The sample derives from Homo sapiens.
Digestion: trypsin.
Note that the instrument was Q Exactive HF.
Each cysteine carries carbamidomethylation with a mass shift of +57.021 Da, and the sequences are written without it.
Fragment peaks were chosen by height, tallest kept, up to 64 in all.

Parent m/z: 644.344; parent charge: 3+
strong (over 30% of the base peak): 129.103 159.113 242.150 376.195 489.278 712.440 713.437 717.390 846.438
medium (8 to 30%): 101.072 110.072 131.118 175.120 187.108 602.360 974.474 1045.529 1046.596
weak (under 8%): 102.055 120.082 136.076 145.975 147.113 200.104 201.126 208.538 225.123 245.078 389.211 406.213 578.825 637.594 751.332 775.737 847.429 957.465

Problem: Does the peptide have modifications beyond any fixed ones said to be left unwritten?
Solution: No, none to report.

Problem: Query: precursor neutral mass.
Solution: 1930.010 Da = 3 × (m/z − 1.00728).

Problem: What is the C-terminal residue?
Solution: Arginine [R].

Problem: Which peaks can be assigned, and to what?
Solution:
175.120  y1
376.195  y3
489.278  y4
602.360  y5
717.390  y6
846.438  y7
1045.529  y9
187.108  b2
957.465  y8-NH3
159.113  a2
200.104  AQ internal
201.126  LS internal
245.078  ED internal
101.072  Imm-Q
102.055  Imm-E

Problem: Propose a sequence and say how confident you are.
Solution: SVEEKLSLAQEDLISNR
Probability: 99%
Alternatives: nothing close

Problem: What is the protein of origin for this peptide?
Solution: Early endosome antigen 1 (EEA1, Q15075), residues 1051 to 1067.

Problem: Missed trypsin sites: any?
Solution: Yes; the enzyme missed 1, after K5.